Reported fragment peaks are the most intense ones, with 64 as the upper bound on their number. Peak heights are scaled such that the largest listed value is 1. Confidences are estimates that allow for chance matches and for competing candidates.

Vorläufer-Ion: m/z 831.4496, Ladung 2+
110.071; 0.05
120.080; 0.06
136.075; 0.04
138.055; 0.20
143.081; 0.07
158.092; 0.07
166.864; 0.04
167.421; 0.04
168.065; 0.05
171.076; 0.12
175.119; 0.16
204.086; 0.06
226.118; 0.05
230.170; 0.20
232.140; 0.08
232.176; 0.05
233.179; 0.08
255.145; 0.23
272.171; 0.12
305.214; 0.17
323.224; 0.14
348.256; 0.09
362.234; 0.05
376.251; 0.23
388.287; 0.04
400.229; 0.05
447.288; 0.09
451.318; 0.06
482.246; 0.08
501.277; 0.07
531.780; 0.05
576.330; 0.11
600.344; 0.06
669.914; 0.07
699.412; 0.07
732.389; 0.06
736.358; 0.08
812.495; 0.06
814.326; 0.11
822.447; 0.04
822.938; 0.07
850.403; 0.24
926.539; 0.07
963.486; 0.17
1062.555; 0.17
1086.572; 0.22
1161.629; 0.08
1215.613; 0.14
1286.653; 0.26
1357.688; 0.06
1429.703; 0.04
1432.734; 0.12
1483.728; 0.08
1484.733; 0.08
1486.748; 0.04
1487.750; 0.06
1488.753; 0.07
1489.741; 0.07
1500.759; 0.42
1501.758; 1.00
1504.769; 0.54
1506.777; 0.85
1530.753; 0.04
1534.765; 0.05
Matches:
* [+304.2071]-AAEC[+57.0215]NIVVTQPR (prob. 0.99)
PTMs: a TMTpro tag on the N-terminus and carbamidomethylation on C4
Theoretical neutral mass: 1660.8891 Da
Share of listed intensity explained: 37%
Bonds covered: 11 of 11
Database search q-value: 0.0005
Species: Homo sapiens
Neutral mass: 1660.885 Da
Order not shown by the fragments: none
Annotated peaks: y11 (1286.653); b5 (850.403); y2-NH3 (255.145); b1 (376.251); y9 (1086.572); cleaved tag (305.214); b7 (1062.555); b6 (963.486); y1 (175.119); y10 (1215.613); y2 (272.171); b3 (576.330); a1 (348.256); b2 (447.288); b8 (1161.629); b4 (736.358); y6 (699.412); y1-NH3 (158.092); y4 (501.277); y8 (926.539); p-NH3++ (822.938); y5 (600.344); y7 (812.495); y3 (400.229); p-H2O++ (822.447)

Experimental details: This one is from Homo sapiens. Digest: trypsin. The spectra come from Orbitrap Exploris 480, and fragmentation was by HCD.